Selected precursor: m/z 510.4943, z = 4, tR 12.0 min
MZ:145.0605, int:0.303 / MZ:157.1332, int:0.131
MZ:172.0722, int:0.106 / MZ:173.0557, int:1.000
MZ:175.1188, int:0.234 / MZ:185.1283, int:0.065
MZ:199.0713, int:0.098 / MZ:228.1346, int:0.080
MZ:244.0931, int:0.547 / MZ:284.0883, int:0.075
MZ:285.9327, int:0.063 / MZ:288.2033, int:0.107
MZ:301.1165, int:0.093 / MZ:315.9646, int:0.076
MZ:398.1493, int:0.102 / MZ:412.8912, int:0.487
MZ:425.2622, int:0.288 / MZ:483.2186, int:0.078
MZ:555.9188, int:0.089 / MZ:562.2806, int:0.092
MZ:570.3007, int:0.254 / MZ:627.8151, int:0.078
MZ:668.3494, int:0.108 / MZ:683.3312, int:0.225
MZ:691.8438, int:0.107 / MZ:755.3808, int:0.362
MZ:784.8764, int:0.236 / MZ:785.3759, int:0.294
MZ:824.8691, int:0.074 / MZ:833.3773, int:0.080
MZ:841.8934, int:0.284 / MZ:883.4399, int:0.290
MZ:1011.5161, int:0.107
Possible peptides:
  DGALNGEQDKQQSNEHLR	99%
Elemental formula: C81H131N29O33
Precursor mass error: +0.8 ppm
Matched intensity: 80%
Cleavages seen: 13 of 17
Identified fragments:
145.0605,a2
157.1332,int AL-CO
172.0722,int NG
173.0557,b2
175.1188,y1
185.1283,int AL
228.1346,int LN
244.0931,b3
288.2033,y2
301.1165,int NGE
425.2622,y3
570.3007,y9++
627.8151,y10++
668.3494,y5
683.3312,y11-NH3++
691.8438,y11++
755.3808,y6
784.8764,y13++
785.3759,y13++ 13C
833.3773,y14-NH3++
841.8934,y14++
883.4399,y7

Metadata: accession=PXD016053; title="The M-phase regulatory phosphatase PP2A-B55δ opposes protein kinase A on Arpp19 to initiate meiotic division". In terms of species, the sample is from Xenopus laevis. The study asks which phosphatase dephosphorylates Arpp19 at serine 109 to release Xenopus oocytes from prophase arrest in response to progesterone, and identifies PP2A-B55δ. Proteomic analysis by LC-MS/MS was used in support of this work. Proteins were subjected to digestion with trypsin. Instrument: Q Exactive Plus.